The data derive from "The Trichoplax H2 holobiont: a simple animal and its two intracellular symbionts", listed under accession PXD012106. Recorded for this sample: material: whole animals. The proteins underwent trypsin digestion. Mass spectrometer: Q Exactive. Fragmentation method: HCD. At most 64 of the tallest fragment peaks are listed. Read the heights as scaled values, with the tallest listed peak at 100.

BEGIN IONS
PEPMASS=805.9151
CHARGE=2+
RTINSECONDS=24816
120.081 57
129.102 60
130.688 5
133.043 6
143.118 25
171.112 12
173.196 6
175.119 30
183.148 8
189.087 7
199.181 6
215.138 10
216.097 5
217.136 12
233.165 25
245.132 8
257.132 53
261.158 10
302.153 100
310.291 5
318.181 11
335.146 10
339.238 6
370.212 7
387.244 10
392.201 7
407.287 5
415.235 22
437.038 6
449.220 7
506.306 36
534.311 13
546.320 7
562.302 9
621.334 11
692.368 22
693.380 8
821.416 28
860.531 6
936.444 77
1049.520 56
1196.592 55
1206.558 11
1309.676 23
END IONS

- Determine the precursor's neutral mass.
  The neutral mass is 1609.816 Da, from (m/z − 1.00728) × 2.

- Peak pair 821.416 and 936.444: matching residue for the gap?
  The gap is 115.028, which matches aspartate (D), residue mass 115.027.

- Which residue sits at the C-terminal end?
  That is arginine (R).

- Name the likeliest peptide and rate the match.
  {"GLMLFIDEADAFLR": "high"}

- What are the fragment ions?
  immonium F = 120.081 | a2 = 143.118 | b2 = 171.112 | y1 = 175.119 | int(LM-28) = 217.136 | int(LF-28) = 233.165 | int(LM) = 245.132 | int(LF) = 261.158 | b3 = 302.153 | a4 = 387.244 | int(MLF) = 392.201 | b4 = 415.235 | y4 = 506.306 | a5 = 534.311 | b5 = 562.302 | y5 = 621.334 | y6 = 692.368 | y7 = 821.416 | y8 = 936.444 | y9 = 1049.520 | y10 = 1196.592 | y11 = 1309.676